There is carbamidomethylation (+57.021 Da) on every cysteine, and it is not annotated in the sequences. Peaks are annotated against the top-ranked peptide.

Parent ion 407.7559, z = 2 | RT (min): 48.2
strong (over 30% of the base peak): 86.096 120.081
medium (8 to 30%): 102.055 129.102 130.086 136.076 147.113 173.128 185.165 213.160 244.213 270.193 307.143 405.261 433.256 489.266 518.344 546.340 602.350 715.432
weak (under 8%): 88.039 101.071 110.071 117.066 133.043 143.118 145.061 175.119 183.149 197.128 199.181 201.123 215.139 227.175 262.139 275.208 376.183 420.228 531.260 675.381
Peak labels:
- L/I immonium, 86.096
- D immonium, 88.039
- y1-H2O, 129.102
- y1-NH3, 130.086
- y1, 147.113
- a2, 185.165
- int(LL-CO), 199.181
- b2, 213.160
- int(LL), 227.175
- y2, 262.139
- y3, 376.183
- y4, 489.266
- y5, 602.350
- y6, 715.432
Candidate: VLLLNDK
Assignment confidence: 99%
Molecular formula: C37H67N9O11; Explained intensity: 49%; Backbone bonds with an ion: 6 of 6; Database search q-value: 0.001; Protein's organism: Entamoeba histolytica
Probably mixed in: RLYLEQICK, 3+, precursor 408.23. Ions: b2 270.193, y2 307.143, y3 420.228, b3 433.256, b4 546.340, b5 675.381

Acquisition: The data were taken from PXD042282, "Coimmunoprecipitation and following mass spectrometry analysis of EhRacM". The sample analysed here came from Entamoeba histolytica HM-1:IMSS. Sample conditions: strain: HM-1:IMSS; material: trophozoites; genotype: HA-EhRacM overexpression; treatment: DSP crosslinking; medium: BIS medium; extract: anti-HA co-immunoprecipitation eluate. The proteins had been digested by trypsin. Measurements were performed with Orbitrap Fusion Lumos as the instrument.